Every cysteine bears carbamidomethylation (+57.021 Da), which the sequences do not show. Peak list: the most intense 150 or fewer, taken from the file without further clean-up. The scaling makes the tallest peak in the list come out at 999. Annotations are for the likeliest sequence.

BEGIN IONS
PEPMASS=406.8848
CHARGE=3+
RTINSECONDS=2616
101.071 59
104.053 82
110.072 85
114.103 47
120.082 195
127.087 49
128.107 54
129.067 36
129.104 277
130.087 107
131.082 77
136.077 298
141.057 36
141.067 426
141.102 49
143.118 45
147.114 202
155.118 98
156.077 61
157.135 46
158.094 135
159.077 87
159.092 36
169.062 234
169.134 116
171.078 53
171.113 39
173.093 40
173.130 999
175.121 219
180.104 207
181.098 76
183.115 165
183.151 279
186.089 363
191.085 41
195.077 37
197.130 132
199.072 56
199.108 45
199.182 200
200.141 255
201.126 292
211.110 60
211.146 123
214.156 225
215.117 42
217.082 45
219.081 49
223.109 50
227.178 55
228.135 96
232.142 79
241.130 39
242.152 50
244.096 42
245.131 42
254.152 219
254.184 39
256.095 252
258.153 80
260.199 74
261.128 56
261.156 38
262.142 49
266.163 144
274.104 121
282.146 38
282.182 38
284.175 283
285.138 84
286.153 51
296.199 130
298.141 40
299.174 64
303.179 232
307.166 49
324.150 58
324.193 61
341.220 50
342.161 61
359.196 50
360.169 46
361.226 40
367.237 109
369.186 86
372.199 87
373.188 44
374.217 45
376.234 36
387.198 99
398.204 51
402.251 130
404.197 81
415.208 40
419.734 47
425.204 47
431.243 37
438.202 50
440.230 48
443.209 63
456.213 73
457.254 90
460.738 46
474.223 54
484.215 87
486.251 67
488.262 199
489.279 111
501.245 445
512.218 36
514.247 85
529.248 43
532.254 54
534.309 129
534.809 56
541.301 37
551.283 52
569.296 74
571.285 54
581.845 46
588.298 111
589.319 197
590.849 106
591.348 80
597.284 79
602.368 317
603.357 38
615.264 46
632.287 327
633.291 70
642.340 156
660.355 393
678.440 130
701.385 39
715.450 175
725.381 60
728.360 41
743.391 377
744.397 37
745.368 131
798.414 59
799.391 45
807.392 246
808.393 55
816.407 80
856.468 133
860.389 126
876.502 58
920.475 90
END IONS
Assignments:
y1: 147.11
y2: 284.18
y3: 431.24
y4: 488.26
y5: 589.32
y6: 660.36
y7: 807.39
y7²⁺: 404.20
y8: 920.48
y8²⁺: 460.74
b2: 186.09
b3: 299.17
y1-H2O: 129.10
y1-NH3: 130.09
y2-H2O: 266.16
y5-H2O²⁺: 286.15
y6-H2O: 642.34
y7-CH4SO: 743.39
y7-CH4SO²⁺: 372.20
b2-NH3: 169.06
b3-NH3: 282.15
a2: 158.09
int. NII: 341.22
int. GFH: 342.16
int. IIM(+15.99): 374.22
int. TGFH: 443.21
M immonium: 104.05
H immonium: 110.07
F immonium: 120.08
y7-CH4SO M+1: 744.40
y7 M+1: 808.39
Leading candidate: ANIIM(+15.99)ATGFHK
Confidence in the match: very high, 99%
Also possible: none in contention
Modifications: oxidation on M5
Molecular formula: C54H87N15O15S
Mass error: +8.1 ppm
Neutral mass: 1217.633 Da
Residues the ladder does not order: A1-N2

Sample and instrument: Peptides were produced with trypsin as the protease. Spectra were recorded on Orbitrap Fusion Lumos using HCD fragmentation.